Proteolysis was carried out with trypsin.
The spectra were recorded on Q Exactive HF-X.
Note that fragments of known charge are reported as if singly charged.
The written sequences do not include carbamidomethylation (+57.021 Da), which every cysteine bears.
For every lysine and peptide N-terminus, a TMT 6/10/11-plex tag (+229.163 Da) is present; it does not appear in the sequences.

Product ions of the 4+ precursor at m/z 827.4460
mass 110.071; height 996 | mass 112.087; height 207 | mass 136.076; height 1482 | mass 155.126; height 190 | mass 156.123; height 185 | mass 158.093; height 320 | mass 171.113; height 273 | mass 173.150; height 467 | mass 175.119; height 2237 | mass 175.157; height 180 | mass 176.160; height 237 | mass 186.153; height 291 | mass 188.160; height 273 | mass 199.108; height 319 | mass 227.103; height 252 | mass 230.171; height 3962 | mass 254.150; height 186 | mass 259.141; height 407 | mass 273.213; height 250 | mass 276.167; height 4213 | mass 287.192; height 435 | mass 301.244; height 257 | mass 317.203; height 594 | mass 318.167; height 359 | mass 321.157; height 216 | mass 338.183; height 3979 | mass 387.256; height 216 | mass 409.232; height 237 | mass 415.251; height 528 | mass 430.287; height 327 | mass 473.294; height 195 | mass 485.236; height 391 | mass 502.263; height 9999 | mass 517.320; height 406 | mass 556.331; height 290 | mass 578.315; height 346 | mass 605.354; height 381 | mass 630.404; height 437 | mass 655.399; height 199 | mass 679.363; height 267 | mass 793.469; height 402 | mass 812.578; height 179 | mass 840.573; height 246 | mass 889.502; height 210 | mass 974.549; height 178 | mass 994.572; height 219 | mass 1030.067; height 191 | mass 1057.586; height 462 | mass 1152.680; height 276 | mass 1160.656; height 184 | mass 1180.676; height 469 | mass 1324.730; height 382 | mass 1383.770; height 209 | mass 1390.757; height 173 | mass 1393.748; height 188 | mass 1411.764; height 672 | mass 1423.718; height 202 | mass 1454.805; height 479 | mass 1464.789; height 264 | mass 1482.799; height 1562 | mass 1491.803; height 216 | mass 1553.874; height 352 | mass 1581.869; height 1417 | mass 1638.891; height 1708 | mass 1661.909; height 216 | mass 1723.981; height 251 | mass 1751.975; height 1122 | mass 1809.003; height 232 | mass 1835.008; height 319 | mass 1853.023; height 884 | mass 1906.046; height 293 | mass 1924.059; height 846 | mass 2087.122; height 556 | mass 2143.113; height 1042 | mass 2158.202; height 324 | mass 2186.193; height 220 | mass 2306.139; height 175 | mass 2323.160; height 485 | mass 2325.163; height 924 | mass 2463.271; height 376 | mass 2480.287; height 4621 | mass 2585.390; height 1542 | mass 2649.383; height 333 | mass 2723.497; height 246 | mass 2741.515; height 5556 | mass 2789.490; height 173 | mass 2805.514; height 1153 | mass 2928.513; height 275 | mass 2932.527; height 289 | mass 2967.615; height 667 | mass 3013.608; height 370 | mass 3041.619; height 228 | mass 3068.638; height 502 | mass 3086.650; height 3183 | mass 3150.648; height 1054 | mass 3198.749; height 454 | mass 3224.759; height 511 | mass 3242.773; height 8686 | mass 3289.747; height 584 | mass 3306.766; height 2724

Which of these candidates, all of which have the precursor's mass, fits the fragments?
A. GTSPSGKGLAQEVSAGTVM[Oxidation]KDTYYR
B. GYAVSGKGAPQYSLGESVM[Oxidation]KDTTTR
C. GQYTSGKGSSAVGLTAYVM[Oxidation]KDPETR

C, that is, GQYTSGKGSSAVGLTAYVM[Oxidation]KDPETR.

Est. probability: 99%
Ion assignments: 175.119 (y1) | 276.167 (y2) | 502.263 (y4) | 974.549 (y6) | 287.192 (b1) | 415.251 (b2) | 578.315 (b3) | 679.363 (b4) | 1180.676 (b7) | 1324.730 (b9) | 1411.764 (b10) | 1482.799 (b11) | 1581.869 (b12) | 1638.891 (b13) | 1751.975 (b14) | 1853.023 (b15) | 1924.059 (b16) | 2087.122 (b17) | 2186.193 (b18) | 2805.514 (b21) | 158.093 (y1-NH3) | 259.141 (y2-NH3) | 485.236 (y4-NH3) | 1057.586 (y7-CH4SO) | 1390.757 (y10-CH4SO) | 1491.803 (y11-CH4SO) | 1661.909 (y13-CH4SO) | 1393.748 (b10-H2O) | 1464.789 (b11-H2O) | 1835.008 (b15-H2O) | 1906.046 (b16-H2O) | 2741.515 (b21-CH4SO) | 2967.615 (b23-CH4SO) | 3013.608 (b23-H2O) | 387.256 (a2) | 1152.680 (a7) | 1383.770 (a10) | 1454.805 (a11) | 1553.874 (a12) | 1723.981 (a14) | 2158.202 (a18) | 3306.766 (parent) | 112.087 (imm(R-NH3)) | 136.076 (imm(Y)) | 230.171 (intact tag)